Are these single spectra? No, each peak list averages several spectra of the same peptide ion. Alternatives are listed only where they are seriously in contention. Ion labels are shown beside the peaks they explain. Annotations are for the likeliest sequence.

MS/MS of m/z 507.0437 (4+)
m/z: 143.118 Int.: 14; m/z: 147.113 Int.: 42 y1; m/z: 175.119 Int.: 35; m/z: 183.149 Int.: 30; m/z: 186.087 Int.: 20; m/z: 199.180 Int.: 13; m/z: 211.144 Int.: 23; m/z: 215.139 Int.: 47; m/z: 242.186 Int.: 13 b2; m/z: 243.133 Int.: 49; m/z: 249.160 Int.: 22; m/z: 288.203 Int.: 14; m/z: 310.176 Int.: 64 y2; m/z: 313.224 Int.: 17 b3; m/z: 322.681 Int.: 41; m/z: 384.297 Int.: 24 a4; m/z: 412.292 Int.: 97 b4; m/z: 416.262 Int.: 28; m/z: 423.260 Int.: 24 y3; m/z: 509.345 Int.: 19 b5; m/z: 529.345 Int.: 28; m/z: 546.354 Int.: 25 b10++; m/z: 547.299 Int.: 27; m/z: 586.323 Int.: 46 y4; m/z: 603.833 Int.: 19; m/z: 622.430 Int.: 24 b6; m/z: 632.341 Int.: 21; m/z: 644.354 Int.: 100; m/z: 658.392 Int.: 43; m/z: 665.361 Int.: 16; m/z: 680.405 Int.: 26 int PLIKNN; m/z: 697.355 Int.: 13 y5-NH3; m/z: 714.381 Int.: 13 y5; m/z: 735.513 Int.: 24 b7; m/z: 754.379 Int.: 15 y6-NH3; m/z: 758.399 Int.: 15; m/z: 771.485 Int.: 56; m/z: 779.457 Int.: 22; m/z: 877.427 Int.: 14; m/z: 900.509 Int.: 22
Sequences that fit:
* KLAVPLIKNNYGQYLYK - 99%
Formula: C97H153N23O24
Theoretical neutral mass: 2024.1459 Da
Matched intensity: 40%
Backbone bonds with an ion: 12 of 16
Protein match: Glucose-1-phosphate thymidylyltransferase 1 (rfbA, P37744)

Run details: Sample origin: Escherichia coli. Peptide fragmentation: HCD.